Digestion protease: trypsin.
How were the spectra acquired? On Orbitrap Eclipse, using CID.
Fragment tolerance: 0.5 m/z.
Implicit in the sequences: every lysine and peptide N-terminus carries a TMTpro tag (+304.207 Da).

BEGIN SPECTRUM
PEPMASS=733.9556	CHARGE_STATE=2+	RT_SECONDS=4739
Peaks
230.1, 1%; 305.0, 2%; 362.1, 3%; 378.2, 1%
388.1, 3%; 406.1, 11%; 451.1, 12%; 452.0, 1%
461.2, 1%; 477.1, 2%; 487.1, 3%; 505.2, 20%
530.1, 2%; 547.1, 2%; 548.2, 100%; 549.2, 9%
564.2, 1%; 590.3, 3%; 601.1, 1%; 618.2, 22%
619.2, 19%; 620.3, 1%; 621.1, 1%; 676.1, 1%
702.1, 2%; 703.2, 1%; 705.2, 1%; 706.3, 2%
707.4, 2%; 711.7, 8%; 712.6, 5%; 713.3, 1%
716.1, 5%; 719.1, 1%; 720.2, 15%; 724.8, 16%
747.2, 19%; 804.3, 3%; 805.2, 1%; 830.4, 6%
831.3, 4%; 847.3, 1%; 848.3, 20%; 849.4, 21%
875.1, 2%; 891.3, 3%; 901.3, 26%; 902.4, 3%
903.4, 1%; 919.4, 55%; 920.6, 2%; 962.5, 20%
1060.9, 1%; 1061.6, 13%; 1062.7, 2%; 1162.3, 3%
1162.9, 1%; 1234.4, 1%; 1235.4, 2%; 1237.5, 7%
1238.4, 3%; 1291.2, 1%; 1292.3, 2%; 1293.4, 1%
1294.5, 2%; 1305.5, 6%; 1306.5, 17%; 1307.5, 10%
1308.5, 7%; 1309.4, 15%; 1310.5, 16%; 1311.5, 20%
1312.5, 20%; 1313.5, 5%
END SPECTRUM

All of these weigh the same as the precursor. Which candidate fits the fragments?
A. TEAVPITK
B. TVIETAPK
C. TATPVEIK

Candidate B. Matching the b and y ions to the spectrum gives 4 for A, 13 for B and 6 for C.

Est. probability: 0.99
Ions assigned: 451.1 is y1 | 548.2 is y2 | 720.2 is y4 | 849.4 is y5 | 962.5 is y6 | 1061.6 is y7 | 406.1 is b1 | 505.2 is b2 | 618.2 is b3 | 747.2 is b4 | 848.3 is b5 | 919.4 is b6 | 702.1 is y4-H2O | 487.1 is b2-H2O | 830.4 is b5-H2O | 901.3 is b6-H2O | 590.3 is a3 | 891.3 is a6 | 724.8 is p-H2O^2 | 452.0 is y1 13C | 549.2 is y2 13C | 902.4 is b6-H2O 13C | 1062.7 is y7 13C